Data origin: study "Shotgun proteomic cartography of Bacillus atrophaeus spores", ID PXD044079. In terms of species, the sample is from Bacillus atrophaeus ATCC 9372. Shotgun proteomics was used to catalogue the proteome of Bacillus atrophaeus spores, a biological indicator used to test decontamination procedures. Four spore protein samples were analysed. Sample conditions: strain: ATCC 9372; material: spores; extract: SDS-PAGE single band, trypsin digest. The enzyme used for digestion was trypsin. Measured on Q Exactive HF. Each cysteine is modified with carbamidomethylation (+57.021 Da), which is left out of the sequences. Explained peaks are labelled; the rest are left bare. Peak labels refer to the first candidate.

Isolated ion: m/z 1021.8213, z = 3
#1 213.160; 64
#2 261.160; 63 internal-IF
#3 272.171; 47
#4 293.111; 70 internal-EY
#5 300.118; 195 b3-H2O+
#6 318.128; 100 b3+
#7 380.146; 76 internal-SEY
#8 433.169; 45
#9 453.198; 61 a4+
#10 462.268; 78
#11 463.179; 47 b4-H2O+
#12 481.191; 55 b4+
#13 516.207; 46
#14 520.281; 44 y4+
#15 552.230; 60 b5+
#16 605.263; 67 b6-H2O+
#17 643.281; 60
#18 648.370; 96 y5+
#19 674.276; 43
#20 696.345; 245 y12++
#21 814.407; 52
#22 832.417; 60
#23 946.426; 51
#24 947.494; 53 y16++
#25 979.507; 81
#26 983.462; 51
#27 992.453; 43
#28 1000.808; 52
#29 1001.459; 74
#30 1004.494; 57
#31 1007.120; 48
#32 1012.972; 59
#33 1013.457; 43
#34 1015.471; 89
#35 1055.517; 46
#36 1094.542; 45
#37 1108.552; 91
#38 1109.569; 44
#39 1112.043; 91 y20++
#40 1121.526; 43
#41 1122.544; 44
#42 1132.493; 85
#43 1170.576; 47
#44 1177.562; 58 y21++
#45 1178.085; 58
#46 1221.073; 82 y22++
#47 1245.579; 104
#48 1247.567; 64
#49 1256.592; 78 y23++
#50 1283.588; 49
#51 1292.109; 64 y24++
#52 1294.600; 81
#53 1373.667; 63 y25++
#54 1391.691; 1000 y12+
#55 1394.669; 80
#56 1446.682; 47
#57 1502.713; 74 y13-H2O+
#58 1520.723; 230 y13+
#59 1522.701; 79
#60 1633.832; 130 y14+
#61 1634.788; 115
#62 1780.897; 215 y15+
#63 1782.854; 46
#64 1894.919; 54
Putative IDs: {"TSEYAASMGGSQIFLEPGEEMTVKEMLK": "90%"}
Molecular formula: C132H211N31O46S3; Calculated monoisotopic mass: 3062.4287 Da; Error: +4.4 ppm; Matched intensity: 58%; Bond coverage: 13 of 27; Source protein: serine-type D-Ala-D-Ala carboxypeptidase (BATR1942_10020, A0ABM5LYH5); Residues: 91-118; Stretches of unproven order: T1-E3, G9-Q12, P17-V23, E25-K28